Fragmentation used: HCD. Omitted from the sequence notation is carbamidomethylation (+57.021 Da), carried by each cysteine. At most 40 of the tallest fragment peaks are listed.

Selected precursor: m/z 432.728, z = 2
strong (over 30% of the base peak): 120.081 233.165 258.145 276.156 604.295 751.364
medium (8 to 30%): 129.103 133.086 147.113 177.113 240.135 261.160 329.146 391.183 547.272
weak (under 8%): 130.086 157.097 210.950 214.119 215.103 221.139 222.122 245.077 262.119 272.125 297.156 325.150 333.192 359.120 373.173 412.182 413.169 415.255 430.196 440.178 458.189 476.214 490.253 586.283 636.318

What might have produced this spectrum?
LFGGVDEK
Match probability: 0.99

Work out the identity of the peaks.
147.113 -> y1+, 276.156 -> y2+, 391.183 -> y3+, 490.253 -> y4+, 547.272 -> y5+, 604.295 -> y6+, 751.364 -> y7+, 261.160 -> b2+, 129.103 -> y1-H2O+, 130.086 -> y1-NH3+, 258.145 -> y2-H2O+, 373.173 -> y3-H2O+, 586.283 -> y6-H2O+, 233.165 -> a2+, 157.097 -> internal GV, 214.119 -> internal GGV, 215.103 -> internal VD, 245.077 -> internal DE, 262.119 -> internal FGG, 272.125 -> internal GVD, 329.146 -> internal GGVD, 120.081 -> F immonium